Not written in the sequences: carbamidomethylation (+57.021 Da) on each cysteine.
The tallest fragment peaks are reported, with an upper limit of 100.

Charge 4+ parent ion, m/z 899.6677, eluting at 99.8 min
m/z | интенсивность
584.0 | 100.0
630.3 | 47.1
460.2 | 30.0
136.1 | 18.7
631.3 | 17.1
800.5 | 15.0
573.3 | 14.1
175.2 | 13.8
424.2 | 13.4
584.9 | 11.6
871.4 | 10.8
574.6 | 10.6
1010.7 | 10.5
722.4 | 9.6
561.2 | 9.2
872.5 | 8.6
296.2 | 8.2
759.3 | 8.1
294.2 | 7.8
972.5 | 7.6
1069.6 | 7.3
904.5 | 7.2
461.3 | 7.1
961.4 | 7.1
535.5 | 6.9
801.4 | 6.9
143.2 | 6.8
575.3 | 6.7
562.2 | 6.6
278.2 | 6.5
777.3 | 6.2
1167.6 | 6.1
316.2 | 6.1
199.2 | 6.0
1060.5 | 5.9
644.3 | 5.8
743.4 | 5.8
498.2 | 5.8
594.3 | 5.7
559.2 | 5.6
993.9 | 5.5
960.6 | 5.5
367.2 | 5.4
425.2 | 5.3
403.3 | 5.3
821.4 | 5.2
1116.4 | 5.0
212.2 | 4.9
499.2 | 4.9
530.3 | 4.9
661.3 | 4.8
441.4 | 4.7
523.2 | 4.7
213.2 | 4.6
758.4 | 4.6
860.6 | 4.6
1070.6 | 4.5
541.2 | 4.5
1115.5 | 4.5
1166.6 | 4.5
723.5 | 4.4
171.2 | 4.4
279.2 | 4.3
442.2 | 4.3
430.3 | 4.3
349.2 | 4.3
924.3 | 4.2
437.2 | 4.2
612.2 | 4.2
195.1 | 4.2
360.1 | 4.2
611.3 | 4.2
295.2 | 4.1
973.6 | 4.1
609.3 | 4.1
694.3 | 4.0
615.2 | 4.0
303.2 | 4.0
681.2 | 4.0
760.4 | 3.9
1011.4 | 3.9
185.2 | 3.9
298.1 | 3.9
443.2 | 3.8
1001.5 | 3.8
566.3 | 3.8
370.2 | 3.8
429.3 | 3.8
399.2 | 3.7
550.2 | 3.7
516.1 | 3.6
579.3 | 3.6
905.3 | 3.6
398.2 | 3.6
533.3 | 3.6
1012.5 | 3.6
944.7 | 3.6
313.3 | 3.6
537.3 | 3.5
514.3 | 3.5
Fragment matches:
y1 +R: 175.2
y4 +GID: 460.2
y5 +I: 573.3
y6 +G: 630.3
y7 +L: 743.4
y8 +G: 800.5
y9 +A: 871.4
y10 +T: 972.5
y11 +P: 1069.6
y12 +P: 1166.6
y12 2+: 584.0
b6: 559.2
b8 +AM(+15.99): 777.3
b9 +F: 924.3
b6-H2O: 541.2
b8-H2O: 759.3
immonium Y: 136.1
y4 isotope: 461.3
y6 isotope: 631.3
b8-H2O isotope: 760.4
y8 isotope: 801.4
y10 isotope: 973.6
y11 isotope: 1070.6
Top hit: AAGDDEAM(+15.99)FYDEDYVTALEHGLPPTAGLGIGIDR
Chance of being right: 0.99
Modifications: oxidation on M8
Monoisotopic mass: 3594.6461 Da
Intensity explained: 46%
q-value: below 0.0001

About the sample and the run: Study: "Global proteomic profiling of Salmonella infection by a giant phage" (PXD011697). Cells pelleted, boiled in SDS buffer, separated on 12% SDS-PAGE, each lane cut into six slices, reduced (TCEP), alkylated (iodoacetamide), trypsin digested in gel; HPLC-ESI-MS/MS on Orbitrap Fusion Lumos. Proteolytic enzyme: trypsin. The peptides were measured on Orbitrap Fusion Lumos. Fragment masses are of low resolution, good to about 0.5 m/z.